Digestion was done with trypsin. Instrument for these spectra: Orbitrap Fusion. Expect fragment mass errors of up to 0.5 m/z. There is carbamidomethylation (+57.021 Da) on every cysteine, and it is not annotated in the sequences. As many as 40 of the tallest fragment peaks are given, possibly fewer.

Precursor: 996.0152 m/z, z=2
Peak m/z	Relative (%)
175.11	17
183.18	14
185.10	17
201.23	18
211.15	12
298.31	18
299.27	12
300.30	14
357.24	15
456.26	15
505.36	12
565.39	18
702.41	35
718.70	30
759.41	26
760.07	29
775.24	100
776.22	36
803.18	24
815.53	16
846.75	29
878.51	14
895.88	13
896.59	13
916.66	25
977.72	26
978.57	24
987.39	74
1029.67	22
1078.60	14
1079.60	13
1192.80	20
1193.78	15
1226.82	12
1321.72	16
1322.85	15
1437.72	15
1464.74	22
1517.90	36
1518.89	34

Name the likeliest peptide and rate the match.
* EAVSSPVEYLTLHYQVR (99%)

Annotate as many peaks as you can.
| m/z | ion |
|---|---|
| 175.11 | y1+ |
| 183.18 | b2-H2O+ |
| 201.23 | b2+ |
| 300.30 | b3+ |
| 456.26 | b5-H2O+ |
| 565.39 | y4+ |
| 702.41 | y5+ |
| 759.41 | y12++ |
| 803.18 | y13++ |
| 815.53 | y6+ |
| 846.75 | y14++ |
| 916.66 | y7+ |
| 987.39 | parent-H2O++ |
| 1029.67 | y8+ |
| 1192.80 | y9+ |
| 1193.78 | y9+ 13C |
| 1321.72 | y10+ |
| 1322.85 | y10+ 13C |
| 1517.90 | y12+ |
| 1518.89 | y12+ 13C |

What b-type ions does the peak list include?
b2 and b3.

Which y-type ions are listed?
y1, y4, y5, y6, y7, y8, y9, y10, y12, y13 and y14.

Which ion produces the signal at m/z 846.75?
At m/z 846.75 the ion is y14++, which denotes the last 14 residues (SSPVEYLTLHYQVR), charge 2+.